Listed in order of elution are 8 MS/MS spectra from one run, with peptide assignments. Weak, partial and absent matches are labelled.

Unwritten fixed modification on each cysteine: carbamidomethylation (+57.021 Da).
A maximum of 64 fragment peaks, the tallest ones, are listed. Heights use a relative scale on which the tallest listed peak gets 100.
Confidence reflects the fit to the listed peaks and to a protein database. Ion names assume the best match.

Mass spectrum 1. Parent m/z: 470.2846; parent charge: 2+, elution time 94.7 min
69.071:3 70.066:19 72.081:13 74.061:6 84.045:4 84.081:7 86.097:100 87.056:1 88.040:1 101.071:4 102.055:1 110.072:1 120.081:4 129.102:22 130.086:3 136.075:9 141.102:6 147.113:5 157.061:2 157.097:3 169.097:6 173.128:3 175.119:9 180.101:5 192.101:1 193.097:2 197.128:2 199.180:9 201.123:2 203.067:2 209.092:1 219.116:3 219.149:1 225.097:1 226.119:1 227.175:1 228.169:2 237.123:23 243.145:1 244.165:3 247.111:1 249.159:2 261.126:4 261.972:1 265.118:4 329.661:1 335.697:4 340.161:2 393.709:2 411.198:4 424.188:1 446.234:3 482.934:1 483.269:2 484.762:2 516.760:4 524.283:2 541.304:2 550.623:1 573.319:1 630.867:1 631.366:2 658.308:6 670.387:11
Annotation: no ion series assigned
Top candidate: unassigned

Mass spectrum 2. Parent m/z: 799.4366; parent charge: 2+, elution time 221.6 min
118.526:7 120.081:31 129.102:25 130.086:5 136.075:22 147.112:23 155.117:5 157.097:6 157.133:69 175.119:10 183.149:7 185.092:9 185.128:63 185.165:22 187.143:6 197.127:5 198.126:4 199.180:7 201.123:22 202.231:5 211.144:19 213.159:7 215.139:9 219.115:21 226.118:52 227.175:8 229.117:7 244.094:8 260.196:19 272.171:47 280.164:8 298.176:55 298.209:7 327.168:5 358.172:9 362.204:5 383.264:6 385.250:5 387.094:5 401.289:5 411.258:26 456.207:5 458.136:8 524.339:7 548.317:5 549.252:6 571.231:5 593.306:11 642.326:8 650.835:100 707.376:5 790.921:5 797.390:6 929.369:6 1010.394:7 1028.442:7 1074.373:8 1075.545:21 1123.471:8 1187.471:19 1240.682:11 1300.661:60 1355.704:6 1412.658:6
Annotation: no ion series assigned
Top candidate: unassigned

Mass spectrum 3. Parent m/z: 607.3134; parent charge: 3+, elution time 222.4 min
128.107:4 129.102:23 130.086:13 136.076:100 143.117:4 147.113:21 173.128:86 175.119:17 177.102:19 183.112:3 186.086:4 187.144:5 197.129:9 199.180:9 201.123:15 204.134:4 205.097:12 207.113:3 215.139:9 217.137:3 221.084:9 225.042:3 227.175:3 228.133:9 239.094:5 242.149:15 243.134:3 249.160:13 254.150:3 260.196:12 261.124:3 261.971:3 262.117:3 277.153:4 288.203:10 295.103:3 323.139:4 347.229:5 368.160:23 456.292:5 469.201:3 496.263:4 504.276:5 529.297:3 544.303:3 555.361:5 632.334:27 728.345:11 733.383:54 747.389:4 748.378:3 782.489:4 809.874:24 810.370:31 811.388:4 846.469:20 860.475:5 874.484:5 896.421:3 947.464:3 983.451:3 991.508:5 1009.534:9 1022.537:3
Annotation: no ion series assigned
Top candidate: unknown

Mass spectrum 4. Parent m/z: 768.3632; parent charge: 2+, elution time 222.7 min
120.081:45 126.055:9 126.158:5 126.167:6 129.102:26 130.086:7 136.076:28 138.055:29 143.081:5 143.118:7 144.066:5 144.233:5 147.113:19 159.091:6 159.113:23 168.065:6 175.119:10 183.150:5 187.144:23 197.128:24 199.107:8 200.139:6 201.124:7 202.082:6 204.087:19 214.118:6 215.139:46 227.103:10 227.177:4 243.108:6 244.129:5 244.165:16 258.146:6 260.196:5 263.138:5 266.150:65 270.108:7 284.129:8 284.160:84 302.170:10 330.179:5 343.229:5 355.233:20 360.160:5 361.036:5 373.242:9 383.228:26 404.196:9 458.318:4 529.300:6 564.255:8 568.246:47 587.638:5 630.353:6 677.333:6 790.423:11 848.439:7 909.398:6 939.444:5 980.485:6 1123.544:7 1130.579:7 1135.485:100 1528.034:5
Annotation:
147.11 → y1 +K
244.17 → y2 +P
404.20 → y3 +C
909.40 → y7
1135.49 → y9 +PE
568.25 → y9²⁺
215.14 → b2 +LT
302.17 → b3 +S
129.10 → y1-H2O
130.09 → y1-NH3
197.13 → b2-H2O
284.16 → b3-H2O
383.23 → b4-H2O
187.14 → a2
199.11 → internal PE-CO
227.10 → internal PE
120.08 → imm F
159.09 → imm W
Top candidate: LTSVPEGDWFCPK
Confidence: 0.98
PTMs: only the fixed ones | Mass error: -0.5 ppm

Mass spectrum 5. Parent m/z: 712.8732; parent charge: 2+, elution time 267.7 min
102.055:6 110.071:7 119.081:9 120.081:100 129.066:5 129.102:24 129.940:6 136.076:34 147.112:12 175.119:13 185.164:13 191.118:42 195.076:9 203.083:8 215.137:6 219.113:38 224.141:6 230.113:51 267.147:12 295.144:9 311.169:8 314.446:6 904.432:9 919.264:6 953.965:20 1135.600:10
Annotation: no ion series assigned
Top candidate: no peptide assigned

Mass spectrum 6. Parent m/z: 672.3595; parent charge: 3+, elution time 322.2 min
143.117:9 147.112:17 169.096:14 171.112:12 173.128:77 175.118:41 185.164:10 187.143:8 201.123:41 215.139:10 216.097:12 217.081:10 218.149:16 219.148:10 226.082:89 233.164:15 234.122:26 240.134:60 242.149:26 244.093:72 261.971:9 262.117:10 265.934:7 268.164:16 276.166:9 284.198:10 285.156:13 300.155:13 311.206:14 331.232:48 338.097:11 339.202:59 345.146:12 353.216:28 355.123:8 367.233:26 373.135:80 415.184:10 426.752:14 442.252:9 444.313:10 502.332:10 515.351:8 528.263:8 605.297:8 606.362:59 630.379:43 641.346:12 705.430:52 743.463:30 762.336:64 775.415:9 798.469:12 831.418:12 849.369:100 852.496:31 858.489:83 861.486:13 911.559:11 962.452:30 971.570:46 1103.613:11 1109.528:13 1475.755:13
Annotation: no ion series assigned
Top candidate: unidentified

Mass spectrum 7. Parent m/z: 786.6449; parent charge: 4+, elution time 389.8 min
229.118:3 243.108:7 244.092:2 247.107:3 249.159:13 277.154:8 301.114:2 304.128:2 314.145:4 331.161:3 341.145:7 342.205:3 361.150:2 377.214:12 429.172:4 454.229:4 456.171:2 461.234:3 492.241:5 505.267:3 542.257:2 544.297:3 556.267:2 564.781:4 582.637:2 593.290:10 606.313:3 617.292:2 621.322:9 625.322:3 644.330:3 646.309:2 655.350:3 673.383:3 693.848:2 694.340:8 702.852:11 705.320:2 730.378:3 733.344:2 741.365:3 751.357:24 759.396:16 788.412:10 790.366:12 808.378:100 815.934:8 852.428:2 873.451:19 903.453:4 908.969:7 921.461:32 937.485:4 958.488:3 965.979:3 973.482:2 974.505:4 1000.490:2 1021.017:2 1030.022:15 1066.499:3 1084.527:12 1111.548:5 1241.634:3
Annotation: no ion series assigned
Top candidate: no reliable match

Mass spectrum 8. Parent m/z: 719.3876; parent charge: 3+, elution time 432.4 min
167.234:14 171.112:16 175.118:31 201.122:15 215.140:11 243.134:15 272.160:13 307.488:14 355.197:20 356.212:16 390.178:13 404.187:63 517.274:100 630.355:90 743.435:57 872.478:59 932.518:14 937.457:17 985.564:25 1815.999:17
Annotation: no ion series assigned
Top candidate: not identified

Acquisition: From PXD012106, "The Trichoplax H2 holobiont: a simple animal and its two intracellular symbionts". The specimen is from Trichoplax sp. H2. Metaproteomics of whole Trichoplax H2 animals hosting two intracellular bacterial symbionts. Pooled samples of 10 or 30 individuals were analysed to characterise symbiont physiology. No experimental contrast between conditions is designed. Recorded for this sample: material: whole animals. The proteins were cleaved with trypsin. Setup: Q Exactive, HCD.